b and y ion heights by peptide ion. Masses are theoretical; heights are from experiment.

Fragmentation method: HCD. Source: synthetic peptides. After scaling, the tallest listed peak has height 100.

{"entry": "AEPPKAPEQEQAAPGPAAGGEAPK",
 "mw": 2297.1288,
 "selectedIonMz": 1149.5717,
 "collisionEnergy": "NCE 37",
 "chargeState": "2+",
 "MZ": [951.4894, 244.1656, 952.4791, 558.2882, 594.3246, 1022.5266, 1049.5319, 315.2027, 797.4152, 629.3253, 854.4366, 1704.8187, 1076.5189, 201.0870, 147.1128, 501.2667, 1093.5636, 298.1397, 1077.5211, 1205.5797, 1347.6539, 1350.6648, 700.3624, 444.2453, 1001.0054, 1221.6222, 751.3677, 395.1925, 1775.8558, 523.2875, 1854.8981, 1276.6168, 1478.7234, 820.4199, 927.9527, 888.4316],
 "intensity": [100, 50, 45, 22, 22, 21, 18, 18, 17, 15, 11, 11, 11, 11, 9, 9, 9, 6, 6, 4, 4, 3, 3, 3, 3, 2, 2, 2, 2, 2, 2, 2, 1, 1, 1, 1],
 "annotation": ["y11", "y2", "y20^2", "y6", "b6", "y12", "y22^2", "y3", "y9", "y7", "y10", "y18", "b23^2", "b2", "y1", "y5", "y13", "b3", "b10", "b11", "b13", "y15", "y8", "y4", "y21^2", "y14", "b15^2", "b4", "y19", "b5", "b20", "b12", "y16", "b8", "b20^2", "y19^2"]}

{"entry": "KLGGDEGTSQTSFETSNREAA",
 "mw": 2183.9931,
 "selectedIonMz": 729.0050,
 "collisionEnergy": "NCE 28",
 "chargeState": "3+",
 "MZ": [748.3584, 877.4010, 647.3107, 1024.4694, 973.4585, 1012.9614, 758.3679, 560.2787, 1111.5015, 537.7567, 161.0921, 845.4000, 948.4401, 1212.5491, 1161.5382, 487.2329, 1074.5062, 769.8521, 446.2358, 374.6828, 581.2728],
 "intensity": [100, 83, 58, 46, 31, 27, 25, 25, 24, 21, 20, 17, 16, 13, 13, 13, 11, 9, 8, 8, 8],
 "annotation": ["y7", "y8", "y6", "y9", "b10", "b19^2", "b8", "y5", "y10", "b11^2", "y2", "b9", "b18^2", "y11", "b12", "b10^2", "b11", "b15^2", "y4", "y7^2", "b12^2"]}

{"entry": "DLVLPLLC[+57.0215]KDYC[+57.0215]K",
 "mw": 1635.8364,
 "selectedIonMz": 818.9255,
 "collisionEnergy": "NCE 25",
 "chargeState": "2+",
 "MZ": [328.1867, 1196.5802, 598.7938, 655.3358, 229.1183, 441.2708, 704.8700, 1309.6643, 873.3593, 470.2068, 986.4434, 761.4120, 307.1435, 1167.6442, 1099.5275, 147.1128, 585.2337, 764.4916, 1330.7075, 713.3287, 538.3235, 651.4076, 1408.7327, 1490.7382, 550.2674, 924.5223, 493.7253, 1052.6173, 745.8727],
 "intensity": [100, 91, 62, 43, 35, 18, 14, 11, 9, 8, 6, 6, 5, 4, 4, 3, 3, 2, 2, 2, 2, 2, 2, 2, 1, 1, 1, 1, 1],
 "annotation": ["b3", "y9", "y9^2", "y10^2", "b2", "b4", "y11^2", "y10", "y6", "y3", "y7", "y12^2", "y2", "b10", "y8", "y1", "y4", "b7", "b11", "y5", "b5", "b6", "y11", "b12", "y8^2", "b8", "y7^2", "b9", "b12^2"]}

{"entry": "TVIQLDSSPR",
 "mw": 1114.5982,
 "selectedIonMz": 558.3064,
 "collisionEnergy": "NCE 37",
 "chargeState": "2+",
 "MZ": [446.2358, 674.3468, 201.1234, 802.4053, 915.4894, 561.2627, 272.1717, 175.1190, 359.2037, 314.2074, 442.2660, 401.7063, 1014.5579, 281.1350, 458.2484],
 "intensity": [100, 94, 91, 80, 79, 56, 18, 11, 10, 7, 3, 1, 1, 1, 1],
 "annotation": ["y4", "y6", "b2", "y7", "y8", "y5", "y2", "y1", "y3", "b3", "b4", "y7^2", "y9", "y5^2", "y8^2"]}

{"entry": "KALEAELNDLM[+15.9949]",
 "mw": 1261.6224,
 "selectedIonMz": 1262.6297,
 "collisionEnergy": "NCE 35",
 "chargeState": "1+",
 "MZ": [642.3457, 755.4298, 984.4996, 513.3031, 869.4727, 442.2660, 1097.5837, 313.2234, 279.1373, 166.0532, 621.2913, 508.2072, 200.1394, 394.1642, 821.3710, 750.3339],
 "intensity": [100, 84, 84, 55, 37, 36, 35, 25, 22, 19, 12, 10, 8, 7, 5, 4],
 "annotation": ["b6", "b7", "b9", "b5", "b8", "b4", "b10", "b3", "y2", "y1", "y5", "y4", "b2", "y3", "y7", "y6"]}

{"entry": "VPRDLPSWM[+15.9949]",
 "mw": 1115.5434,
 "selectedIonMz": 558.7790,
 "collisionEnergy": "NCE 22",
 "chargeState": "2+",
 "MZ": [166.0532, 951.5047, 581.3406, 536.2173, 765.4254, 352.1326, 509.2448, 476.2560, 678.3933, 1017.4822, 439.1646, 468.2565, 920.4294, 649.3014, 353.2296, 339.7003, 197.1284, 383.2163, 764.3284],
 "intensity": [100, 97, 74, 68, 51, 41, 26, 18, 9, 8, 7, 6, 3, 3, 3, 2, 2, 1, 1],
 "annotation": ["y1", "b8", "b5", "y4", "b7", "y2", "y8^2", "b8^2", "b6", "y8", "y3", "b4", "y7", "y5", "b3", "b6^2", "b2", "b7^2", "y6"]}

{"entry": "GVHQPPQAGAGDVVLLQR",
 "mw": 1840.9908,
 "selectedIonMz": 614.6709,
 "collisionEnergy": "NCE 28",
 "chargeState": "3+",
 "MZ": [815.4158, 628.4141, 529.3456, 899.5309, 558.2651, 416.2616, 872.4373, 1027.5895, 727.4825, 175.1190, 436.7223, 607.7993, 842.5094, 744.3787, 422.2146, 472.2408, 970.5680, 1115.5228, 372.6930, 408.2116, 657.3335, 303.1775, 519.2674],
 "intensity": [100, 33, 24, 24, 15, 13, 13, 13, 10, 9, 9, 9, 9, 8, 8, 7, 7, 7, 7, 6, 6, 5, 4],
 "annotation": ["b8", "y5", "y4", "y8", "b12^2", "y3", "b9", "y10", "y6", "y1", "b9^2", "b13^2", "y7", "b7", "b4", "b10^2", "y9", "b12", "b7^2", "b8^2", "b14^2", "y2", "b5"]}

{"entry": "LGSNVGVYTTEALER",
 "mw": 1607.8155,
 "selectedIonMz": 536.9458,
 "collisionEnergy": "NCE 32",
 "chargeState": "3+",
 "MZ": [619.3248, 171.1128, 528.2776, 488.2827, 175.1190, 417.2456, 471.2562, 617.3253, 258.1448, 372.1878, 718.3730, 627.3461, 819.4207, 304.1616, 790.4094, 1121.5474, 1138.5739, 748.3730, 1081.5524],
 "intensity": [100, 73, 71, 46, 33, 28, 22, 22, 20, 19, 12, 10, 9, 9, 6, 4, 4, 3, 2],
 "annotation": ["y11^2", "b2", "b6", "y4", "y1", "y3", "b5", "y5", "b3", "b4", "y6", "b7", "y7", "y2", "b8", "b11", "y10", "y14^2", "y9"]}

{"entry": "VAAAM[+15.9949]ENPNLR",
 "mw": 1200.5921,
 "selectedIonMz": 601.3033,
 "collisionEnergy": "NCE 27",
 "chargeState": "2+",
 "MZ": [499.2987, 742.3842, 889.4196, 613.3416, 171.1128, 242.1499, 516.2505, 960.4567, 1031.4939, 480.7320, 445.2134, 551.7691, 313.1870, 175.1190, 703.3079, 460.2224, 1102.5310, 589.2650, 288.2030, 402.2459, 1027.4877, 914.4036, 371.6957],
 "intensity": [100, 67, 62, 58, 56, 49, 46, 46, 42, 36, 36, 32, 18, 16, 10, 10, 9, 8, 6, 5, 2, 1, 1],
 "annotation": ["y4", "y6", "y7", "y5", "b2", "b3", "y9^2", "y8", "y9", "y8^2", "y7^2", "y10^2", "b4", "y1", "b7", "b5", "y10", "b6", "y2", "y3", "b10", "b9", "y6^2"]}

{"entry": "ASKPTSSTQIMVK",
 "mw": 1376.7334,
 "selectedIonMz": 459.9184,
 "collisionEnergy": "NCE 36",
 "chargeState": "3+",
 "MZ": [147.1128, 246.1812, 377.2217, 490.3058, 618.3643, 159.0764, 719.4120, 572.3038, 1091.5765, 806.4440, 485.2718, 893.4761, 501.2667, 659.3359, 994.5237, 287.1714],
 "intensity": [100, 80, 73, 62, 31, 24, 15, 12, 10, 10, 9, 9, 9, 8, 6, 5],
 "annotation": ["y1", "y2", "y3", "y4", "y5", "b2", "y6", "b6", "y10", "y7", "b5", "y8", "b10^2", "b7", "y9", "b3"]}

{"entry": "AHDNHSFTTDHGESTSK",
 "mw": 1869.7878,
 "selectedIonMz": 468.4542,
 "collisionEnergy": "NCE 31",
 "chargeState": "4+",
 "MZ": [531.7385, 608.2886, 605.2728, 147.1128, 209.1033, 373.1774, 554.9045, 288.1197, 648.7888, 331.6357, 324.1302, 422.2245, 551.2672, 234.1448, 575.2321, 745.3475, 481.2147, 516.5622, 860.3745, 563.7311],
 "intensity": [100, 99, 95, 86, 84, 79, 62, 60, 48, 46, 40, 37, 35, 33, 31, 30, 29, 28, 27, 27],
 "annotation": ["y10^2", "y6", "y11^2", "y1", "b2", "y7^2", "y15^3", "b5^2", "y12^2", "b6^2", "b3", "y4", "y5", "y2", "b5", "y7", "y9^2", "y14^3", "y8", "b10^2"]}

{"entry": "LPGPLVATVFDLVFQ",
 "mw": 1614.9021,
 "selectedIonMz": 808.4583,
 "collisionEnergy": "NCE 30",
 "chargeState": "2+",
 "MZ": [294.1448, 1110.6194, 147.0764, 1223.7035, 848.5240, 577.3708, 1322.7719, 648.4079, 365.2183, 749.4556, 995.5924, 393.2133, 478.3024, 211.1441],
 "intensity": [100, 80, 53, 29, 27, 13, 13, 7, 6, 6, 4, 2, 2, 1],
 "annotation": ["y2", "b11", "y1", "b12", "b9", "b6", "b13", "b7", "b4", "b8", "b10", "y3", "b5", "b2"]}